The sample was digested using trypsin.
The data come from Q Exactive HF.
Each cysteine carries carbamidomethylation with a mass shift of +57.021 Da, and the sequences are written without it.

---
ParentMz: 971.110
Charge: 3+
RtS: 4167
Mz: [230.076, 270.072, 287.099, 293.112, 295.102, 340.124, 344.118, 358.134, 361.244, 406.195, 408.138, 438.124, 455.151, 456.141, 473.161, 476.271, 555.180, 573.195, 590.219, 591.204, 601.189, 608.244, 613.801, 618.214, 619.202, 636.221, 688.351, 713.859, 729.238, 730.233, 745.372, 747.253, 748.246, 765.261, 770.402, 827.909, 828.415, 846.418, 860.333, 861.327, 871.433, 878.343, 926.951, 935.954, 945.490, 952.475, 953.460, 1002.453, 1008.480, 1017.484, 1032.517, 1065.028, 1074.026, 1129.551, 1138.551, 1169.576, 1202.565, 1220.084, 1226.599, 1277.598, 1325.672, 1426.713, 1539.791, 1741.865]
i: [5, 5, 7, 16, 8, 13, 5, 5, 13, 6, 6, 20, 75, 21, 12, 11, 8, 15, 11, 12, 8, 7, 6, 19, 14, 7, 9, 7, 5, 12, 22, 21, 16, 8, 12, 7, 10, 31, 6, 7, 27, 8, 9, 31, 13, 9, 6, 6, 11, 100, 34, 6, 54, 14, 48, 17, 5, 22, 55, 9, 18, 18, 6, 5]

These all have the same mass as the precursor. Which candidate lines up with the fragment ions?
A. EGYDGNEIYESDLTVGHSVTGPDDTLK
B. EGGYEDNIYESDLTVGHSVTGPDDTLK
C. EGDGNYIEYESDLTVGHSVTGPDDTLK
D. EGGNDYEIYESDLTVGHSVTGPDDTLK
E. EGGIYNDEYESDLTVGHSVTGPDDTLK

Best fit: D
The counts of b and y ions that match are 25 for A, 23 for B, 25 for C, 29 for D and 21 for E.

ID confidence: 99%
Peaks accounted for: 230.076 internal-ND, 287.099 internal-GND, 293.112 internal-YE, 340.124 b4-H2O+, 344.118 internal-GGND, 358.134 b4+, 361.244 y3+, 406.195 internal-YEI, 408.138 internal-DYE, 455.151 b5-H2O+, 456.141 b5-NH3+, 473.161 b5+, 476.271 y4+, 613.801 y12++, 618.214 b6-H2O+, 619.202 b6-NH3+, 636.221 b6+, 688.351 y6+, 713.859 y14++, 745.372 y7+, 747.253 b7-H2O+, 748.246 b7-NH3+, 765.261 b7+, 770.402 y15++, 827.909 y16++, 828.415 y8-H2O+, 846.418 y8+, 860.333 b8-H2O+, 861.327 b8-NH3+, 871.433 y17++, 878.343 b8+, 926.951 y18-H2O++, 935.954 y18++, 945.490 y9+, 1008.480 y19-H2O++, 1017.484 y19++, 1032.517 y10+, 1065.028 y20-H2O++, 1074.026 y20++, 1129.551 y21-H2O++, 1138.551 y21++, 1169.576 y11+, 1220.084 y22++, 1226.599 y12+, 1277.598 y23++, 1325.672 y13+, 1426.713 y14+, 1539.791 y15+, 1741.865 y17+